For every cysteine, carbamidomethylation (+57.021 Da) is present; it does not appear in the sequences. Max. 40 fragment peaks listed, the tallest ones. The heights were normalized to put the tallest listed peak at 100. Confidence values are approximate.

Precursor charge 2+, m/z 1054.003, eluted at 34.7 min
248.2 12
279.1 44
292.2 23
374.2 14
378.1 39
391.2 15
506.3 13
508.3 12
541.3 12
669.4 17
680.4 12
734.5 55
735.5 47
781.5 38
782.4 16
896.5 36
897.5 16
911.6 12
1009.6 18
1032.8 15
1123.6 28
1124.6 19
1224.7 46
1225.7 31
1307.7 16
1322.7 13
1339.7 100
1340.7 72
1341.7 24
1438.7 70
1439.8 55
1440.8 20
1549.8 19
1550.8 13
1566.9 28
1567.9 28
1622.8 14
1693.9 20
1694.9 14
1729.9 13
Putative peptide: YDVYQVDTNIDTTQIYR - 99%
Modifications: none
Monoisotopic mass: 2105.9906 Da
Cleavages seen: 11 of 16
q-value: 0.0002
Ions assigned:
b2 279.1
b3 378.1
b4 541.3
b5 669.4
y5 680.4
y6 781.5
y6 13C 782.4
y7 896.5
y7 13C 897.5
y8 1009.6
y9 1123.6
y9 13C 1124.6
y10 1224.7
y10 13C 1225.7
y11-NH3 1322.7
y11 1339.7
y11 13C 1340.7
y12 1438.7
y12 13C 1439.8
y13-NH3 1549.8
y13-NH3 13C 1550.8
y13 1566.9
y13 13C 1567.9
y14 1729.9

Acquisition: Recorded for this sample: organism: enrichment culture (Acetobacterium wieringae and Comamonas sp.); material: cells; medium: H2/bicarbonate minimal medium; treatment: isoprene; time: 10 days. The digest was prepared with trypsin. Setup: Orbitrap Fusion Lumos, HCD. Fragments were measured at unit resolution, so match them within 0.5 m/z.